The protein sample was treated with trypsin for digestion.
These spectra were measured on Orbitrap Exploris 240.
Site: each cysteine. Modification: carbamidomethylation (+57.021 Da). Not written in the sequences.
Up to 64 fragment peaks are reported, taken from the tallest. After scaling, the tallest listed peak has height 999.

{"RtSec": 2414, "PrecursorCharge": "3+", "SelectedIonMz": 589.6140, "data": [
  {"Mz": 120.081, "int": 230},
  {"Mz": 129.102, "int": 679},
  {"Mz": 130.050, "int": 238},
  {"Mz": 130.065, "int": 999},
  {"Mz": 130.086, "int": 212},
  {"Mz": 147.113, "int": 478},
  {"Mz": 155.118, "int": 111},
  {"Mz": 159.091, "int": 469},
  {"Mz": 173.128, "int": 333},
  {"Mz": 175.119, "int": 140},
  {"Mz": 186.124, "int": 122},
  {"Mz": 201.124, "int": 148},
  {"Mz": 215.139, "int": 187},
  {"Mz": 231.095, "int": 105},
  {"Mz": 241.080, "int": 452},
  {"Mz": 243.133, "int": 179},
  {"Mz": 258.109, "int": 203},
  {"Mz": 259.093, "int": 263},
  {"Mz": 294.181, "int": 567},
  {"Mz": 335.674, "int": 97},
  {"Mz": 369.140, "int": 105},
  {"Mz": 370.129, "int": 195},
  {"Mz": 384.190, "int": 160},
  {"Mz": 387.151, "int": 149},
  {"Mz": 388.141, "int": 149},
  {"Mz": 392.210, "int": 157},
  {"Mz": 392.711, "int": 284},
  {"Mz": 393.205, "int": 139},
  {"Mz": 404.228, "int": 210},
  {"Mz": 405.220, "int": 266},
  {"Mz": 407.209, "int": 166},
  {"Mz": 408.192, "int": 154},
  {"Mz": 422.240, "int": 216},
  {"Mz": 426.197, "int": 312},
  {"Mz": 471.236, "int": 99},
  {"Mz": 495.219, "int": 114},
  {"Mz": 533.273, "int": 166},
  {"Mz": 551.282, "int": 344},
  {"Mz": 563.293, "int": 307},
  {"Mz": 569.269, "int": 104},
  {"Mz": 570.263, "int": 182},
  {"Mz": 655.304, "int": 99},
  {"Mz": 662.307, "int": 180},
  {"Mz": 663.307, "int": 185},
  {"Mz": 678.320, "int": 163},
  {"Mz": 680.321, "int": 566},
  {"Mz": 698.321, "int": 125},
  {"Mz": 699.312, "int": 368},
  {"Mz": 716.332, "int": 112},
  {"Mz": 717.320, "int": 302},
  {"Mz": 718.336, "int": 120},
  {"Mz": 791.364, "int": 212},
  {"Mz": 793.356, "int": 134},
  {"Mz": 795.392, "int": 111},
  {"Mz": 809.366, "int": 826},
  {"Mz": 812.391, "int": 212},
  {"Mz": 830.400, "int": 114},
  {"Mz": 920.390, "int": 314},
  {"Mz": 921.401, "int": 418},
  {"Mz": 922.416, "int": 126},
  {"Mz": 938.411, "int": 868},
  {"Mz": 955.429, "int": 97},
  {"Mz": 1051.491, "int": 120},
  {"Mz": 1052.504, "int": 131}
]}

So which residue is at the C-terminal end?
Lysine (K)

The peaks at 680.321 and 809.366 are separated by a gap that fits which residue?
The difference is 129.045, which corresponds to glutamate (E), residue mass 129.043.

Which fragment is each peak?
147.113	y1+
294.181	y2+
422.240	y3+
551.282	y4+
680.321	y5+
809.366	y6+
938.411	y7+
1051.491	y8+
716.332	b6+
129.102	y1-H2O+
130.086	y1-NH3+
404.228	y3-H2O+
533.273	y4-H2O+
662.307	y5-H2O+
920.390	y7-H2O+
426.197	b4-NH3+
698.321	b6-H2O+
699.312	b6-NH3+
812.391	b7-NH3+
173.128	internal SL-CO
186.124	internal GK
201.124	internal SL
215.139	internal LE-CO
231.095	internal EE-CO
241.080	internal EE-H2O
243.133	internal LE
258.109	internal EQ
259.093	internal EE
369.140	internal EEQ-H2O
387.151	internal EEQ
120.081	imm(F)
159.091	imm(W)

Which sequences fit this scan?
#1 QGKEWSLEEEEQFK (prob. 0.99)